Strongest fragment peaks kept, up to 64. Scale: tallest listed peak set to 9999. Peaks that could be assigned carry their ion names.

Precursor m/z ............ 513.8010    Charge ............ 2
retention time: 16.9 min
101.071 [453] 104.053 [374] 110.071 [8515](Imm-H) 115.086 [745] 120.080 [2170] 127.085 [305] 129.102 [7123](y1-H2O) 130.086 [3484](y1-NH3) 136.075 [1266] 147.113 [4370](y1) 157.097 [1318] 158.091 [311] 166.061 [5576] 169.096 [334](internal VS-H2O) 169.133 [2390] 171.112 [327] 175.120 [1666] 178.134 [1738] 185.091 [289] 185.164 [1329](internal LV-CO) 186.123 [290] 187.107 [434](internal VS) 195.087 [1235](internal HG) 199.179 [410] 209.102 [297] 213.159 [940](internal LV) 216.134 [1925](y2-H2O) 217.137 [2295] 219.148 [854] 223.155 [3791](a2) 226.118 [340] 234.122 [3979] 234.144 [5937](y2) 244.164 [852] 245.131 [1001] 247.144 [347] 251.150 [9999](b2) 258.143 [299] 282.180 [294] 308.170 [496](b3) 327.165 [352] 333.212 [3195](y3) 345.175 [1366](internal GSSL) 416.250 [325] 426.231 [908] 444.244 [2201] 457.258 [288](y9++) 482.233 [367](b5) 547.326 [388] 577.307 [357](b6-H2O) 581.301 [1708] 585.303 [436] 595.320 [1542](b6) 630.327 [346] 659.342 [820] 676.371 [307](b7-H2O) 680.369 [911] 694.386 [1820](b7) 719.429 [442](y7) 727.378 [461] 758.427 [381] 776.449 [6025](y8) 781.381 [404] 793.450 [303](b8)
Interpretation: LHGSSLVVSK
Match probability: 0.99
Modified residues: none | Mass error: +0.5 ppm | Bond coverage: 8 of 9 | Source protein: Peptidase M16C associated domain-containing protein (PCOR1329_LOCUS52407, A0ABN9UWP6) | Residues: 776-785 | Neutral mass: 1025.587 Da | Order not shown by the fragments: none

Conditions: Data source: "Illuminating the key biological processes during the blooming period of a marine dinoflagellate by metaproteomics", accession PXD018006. The sample comes from Prorocentrum donghaiense. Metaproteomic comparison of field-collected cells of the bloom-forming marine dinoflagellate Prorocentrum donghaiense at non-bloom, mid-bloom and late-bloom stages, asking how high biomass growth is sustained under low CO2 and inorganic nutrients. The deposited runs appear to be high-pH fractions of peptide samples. The peptides come from proteins digested with trypsin. The spectra come from Q Exactive HF, and fragmentation was by HCD.